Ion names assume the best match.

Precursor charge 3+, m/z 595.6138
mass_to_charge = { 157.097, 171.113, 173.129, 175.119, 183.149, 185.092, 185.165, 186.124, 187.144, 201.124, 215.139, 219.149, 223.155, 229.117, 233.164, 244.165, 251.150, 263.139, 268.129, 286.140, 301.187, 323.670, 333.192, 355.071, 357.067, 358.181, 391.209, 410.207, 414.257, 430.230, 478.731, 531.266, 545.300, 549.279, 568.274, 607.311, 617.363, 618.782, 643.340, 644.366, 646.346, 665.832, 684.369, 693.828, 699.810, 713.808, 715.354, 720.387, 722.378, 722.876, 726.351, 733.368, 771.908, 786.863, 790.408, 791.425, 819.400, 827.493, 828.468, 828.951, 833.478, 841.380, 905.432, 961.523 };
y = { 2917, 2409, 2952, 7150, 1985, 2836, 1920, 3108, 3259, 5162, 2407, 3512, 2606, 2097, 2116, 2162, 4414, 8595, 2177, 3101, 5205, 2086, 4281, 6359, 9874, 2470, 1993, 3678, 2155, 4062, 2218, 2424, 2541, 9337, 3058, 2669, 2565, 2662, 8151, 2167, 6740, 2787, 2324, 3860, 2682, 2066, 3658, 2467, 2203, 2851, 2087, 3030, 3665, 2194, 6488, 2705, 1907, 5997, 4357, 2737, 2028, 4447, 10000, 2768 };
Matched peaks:
- 244.165: y2
- 268.129: internal VEG-H2O
- 286.140: internal VEG
- 301.187: y3
- 323.670: b7^2+
- 358.181: b8-H2O^2+
- 391.209: b4
- 430.230: y4
- 531.266: b6-H2O
- 549.279: b6
- 618.782: y11^2+
- 643.340: y6
- 715.354: b8-H2O
- 733.368: b8
- 790.408: y7
- 905.432: y8
Putative peptide: GPHVSAPSM(ox)DFNVEGPK - firm, 99%
Monoisotopic mass: 1783.8199 Da
Explained intensity: 30%
Backbone bonds with an ion: 10 of 16
Neutral mass: 1783.820 Da

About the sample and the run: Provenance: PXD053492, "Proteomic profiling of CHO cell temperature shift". Sample species: Cricetulus griseus. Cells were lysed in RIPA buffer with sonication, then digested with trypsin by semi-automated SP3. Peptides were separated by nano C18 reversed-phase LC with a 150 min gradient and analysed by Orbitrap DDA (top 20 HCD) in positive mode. Sample conditions: strain: CHO-K1 (monoclonal antibody producing); material: cells; medium: SFM-II; treatment: 37 °C (no shift). Proteins were digested with trypsin. Data were collected with HCD fragmentation on Orbitrap Eclipse.